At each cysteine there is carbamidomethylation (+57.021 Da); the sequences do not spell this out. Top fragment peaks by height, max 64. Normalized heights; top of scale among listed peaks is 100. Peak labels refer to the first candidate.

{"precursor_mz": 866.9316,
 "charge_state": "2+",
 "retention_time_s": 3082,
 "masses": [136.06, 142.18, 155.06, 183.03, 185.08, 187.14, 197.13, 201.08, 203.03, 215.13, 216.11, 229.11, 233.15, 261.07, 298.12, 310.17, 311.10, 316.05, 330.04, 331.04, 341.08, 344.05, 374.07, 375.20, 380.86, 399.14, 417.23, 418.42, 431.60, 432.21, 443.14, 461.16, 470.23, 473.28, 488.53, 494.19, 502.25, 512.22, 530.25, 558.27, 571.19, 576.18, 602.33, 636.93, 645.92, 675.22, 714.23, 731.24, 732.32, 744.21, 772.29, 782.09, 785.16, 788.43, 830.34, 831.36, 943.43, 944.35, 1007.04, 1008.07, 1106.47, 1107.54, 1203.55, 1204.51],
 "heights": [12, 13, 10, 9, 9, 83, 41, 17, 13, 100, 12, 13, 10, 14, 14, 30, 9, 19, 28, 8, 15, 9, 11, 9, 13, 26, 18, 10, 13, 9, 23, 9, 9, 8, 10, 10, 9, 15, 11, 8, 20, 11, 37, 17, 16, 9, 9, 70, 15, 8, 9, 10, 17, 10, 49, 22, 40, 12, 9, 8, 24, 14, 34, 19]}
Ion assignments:
- y1, 155.06
- y3, 341.08
- y4, 470.23
- y5, 571.19
- y6, 731.24
- y7, 830.34
- y8, 943.43
- y9, 1106.47
- y10, 1203.55
- y10^2, 602.33
- y11^2, 645.92
- b2, 215.13
- b4, 443.14
- b5, 530.25
- y6-NH3, 714.23
- b2-H2O, 197.13
- b3-H2O, 310.17
- b5-H2O, 512.22
- b7-H2O, 772.29
- a2, 187.14
- a5, 502.25
- immonium Y, 136.06
- y6+i, 732.32
- y7+i, 831.36
- y8+i, 944.35
- y9+i, 1107.54
- y10+i, 1204.51
Matches:
- ITIDSPYLVCTEGEK[Label:13C(6)15N(2)]: 99%
PTMs: a heavy SILAC label on K15 | Molecular formula: C69[13C]6H121N15[15N]2O27S | Monoisotopic mass: 1731.8481 Da | Bond coverage: 11 of 14 | Protein: Ribosome assembly factor MRT4 (MRT4, P33201) | Protein's organism: Saccharomyces cerevisiae | Observed mass: 1731.849 Da | Residues the ladder does not order: I1-T2, I3-D4, G13-E14

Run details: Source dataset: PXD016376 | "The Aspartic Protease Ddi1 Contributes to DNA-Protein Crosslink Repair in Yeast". Biological source: Saccharomyces cerevisiae. Protease used: trypsin. Peptides were fragmented with HCD and the spectra were recorded on Orbitrap Fusion. MS2 resolution: low (0.5 m/z tolerance).